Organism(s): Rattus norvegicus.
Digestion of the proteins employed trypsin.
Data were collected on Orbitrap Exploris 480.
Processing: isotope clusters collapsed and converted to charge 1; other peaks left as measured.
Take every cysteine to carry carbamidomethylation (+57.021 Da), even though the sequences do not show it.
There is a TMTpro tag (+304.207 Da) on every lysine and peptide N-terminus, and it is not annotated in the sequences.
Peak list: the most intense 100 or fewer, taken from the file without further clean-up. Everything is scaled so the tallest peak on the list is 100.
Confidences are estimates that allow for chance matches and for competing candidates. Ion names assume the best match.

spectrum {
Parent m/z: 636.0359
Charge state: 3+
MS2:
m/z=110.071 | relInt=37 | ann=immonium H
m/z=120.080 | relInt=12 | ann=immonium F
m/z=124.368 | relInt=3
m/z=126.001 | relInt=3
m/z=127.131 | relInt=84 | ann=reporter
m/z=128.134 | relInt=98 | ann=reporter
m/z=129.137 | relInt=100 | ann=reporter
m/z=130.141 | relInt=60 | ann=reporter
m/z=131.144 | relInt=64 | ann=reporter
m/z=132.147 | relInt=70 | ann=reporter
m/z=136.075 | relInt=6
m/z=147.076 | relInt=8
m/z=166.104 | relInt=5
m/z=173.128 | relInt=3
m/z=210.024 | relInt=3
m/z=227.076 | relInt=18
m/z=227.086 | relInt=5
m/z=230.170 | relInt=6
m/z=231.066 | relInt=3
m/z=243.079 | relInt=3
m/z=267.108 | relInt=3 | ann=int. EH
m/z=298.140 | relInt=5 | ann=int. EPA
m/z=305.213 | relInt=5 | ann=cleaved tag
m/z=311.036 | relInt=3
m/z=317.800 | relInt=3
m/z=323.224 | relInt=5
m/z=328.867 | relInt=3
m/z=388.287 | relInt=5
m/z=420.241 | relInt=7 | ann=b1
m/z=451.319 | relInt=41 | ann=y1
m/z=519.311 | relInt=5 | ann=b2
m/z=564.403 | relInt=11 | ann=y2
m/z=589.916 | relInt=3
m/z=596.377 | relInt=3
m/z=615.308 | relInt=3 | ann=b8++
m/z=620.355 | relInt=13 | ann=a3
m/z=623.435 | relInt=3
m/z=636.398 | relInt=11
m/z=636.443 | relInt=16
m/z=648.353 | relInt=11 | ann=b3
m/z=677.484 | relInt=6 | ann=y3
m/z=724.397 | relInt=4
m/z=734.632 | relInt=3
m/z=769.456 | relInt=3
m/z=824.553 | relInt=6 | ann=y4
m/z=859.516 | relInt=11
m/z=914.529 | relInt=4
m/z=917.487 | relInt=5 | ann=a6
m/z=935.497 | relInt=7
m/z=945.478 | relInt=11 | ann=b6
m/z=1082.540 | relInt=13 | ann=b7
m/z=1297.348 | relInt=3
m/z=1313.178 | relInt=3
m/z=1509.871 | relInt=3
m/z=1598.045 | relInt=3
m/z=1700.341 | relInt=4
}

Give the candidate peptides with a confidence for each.
#1 DVEPAEHFILK [secure]

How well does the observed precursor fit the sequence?
+0.1 ppm, based on a calculated m/z of 636.0358.

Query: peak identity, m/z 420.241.
The signal at m/z 420.241 is annotated b1: the first residue (D), charge 1+.

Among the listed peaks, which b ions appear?
b1, b2, b3, b6, b7 and b8.